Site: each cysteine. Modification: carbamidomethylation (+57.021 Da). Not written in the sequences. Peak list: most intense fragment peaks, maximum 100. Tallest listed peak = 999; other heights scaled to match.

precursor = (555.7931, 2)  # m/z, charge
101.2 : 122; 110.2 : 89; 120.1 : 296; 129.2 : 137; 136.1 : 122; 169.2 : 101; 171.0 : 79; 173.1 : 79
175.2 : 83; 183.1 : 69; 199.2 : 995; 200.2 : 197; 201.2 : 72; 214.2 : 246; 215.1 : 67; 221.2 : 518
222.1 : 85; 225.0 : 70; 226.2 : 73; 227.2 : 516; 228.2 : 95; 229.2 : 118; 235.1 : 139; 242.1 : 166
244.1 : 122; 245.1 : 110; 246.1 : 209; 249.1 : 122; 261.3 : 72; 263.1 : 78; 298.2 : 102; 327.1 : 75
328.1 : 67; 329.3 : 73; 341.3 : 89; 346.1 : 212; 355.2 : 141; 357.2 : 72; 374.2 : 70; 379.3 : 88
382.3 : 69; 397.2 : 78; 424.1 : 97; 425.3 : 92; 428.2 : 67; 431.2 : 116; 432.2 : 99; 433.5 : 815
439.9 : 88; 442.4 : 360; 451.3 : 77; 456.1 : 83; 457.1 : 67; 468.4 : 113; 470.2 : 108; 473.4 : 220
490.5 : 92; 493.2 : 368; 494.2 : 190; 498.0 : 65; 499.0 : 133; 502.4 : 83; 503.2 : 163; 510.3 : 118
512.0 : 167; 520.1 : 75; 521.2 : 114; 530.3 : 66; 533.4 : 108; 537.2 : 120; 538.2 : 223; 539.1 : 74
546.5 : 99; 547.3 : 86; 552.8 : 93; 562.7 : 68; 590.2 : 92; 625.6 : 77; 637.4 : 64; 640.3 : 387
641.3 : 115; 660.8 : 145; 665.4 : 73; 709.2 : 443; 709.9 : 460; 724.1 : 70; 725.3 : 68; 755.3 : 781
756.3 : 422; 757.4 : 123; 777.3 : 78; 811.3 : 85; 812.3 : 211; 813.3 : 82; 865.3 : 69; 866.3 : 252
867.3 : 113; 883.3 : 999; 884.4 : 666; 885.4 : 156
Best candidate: LLQDFFNGR picked at isotope +1
Reliability: good
Lower-ranked matches: QARFSFQAR (speculative)
More than one peptide fits the precursor and some of the fragments.
Modifications: none | Explained intensity: 40% | Neutral mass: 1109.572 Da (M+1 peak) | Order taken from the database: N7-G8
Peaks accounted for (top candidate): y1 +R = 175.2, y3 +NG = 346.1, y4 +F = 493.2, y5 +F = 640.3, y6 +D = 755.3, y7 +Q = 883.3, y7++ = 442.4, b2 +LL = 227.2, b3 +Q = 355.2, b4 +D = 470.2, y7-H2O = 865.3, y7-NH3 = 866.3, a2 = 199.2, a3 = 327.1, Imm-F = 120.1, y5 13C = 641.3, y6 13C = 756.3, y7-NH3 13C = 867.3, y7 13C = 884.4

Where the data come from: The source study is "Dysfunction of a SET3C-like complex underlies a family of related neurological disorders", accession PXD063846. Biological source: Mus musculus. Conditions of this sample: material: cells; treatment: bait: wild-type EGFP-ANKRD11. enzyme=trypsin. The data were collected using HCD fragmentation. The fragment scans are low resolution (about ±0.5 m/z).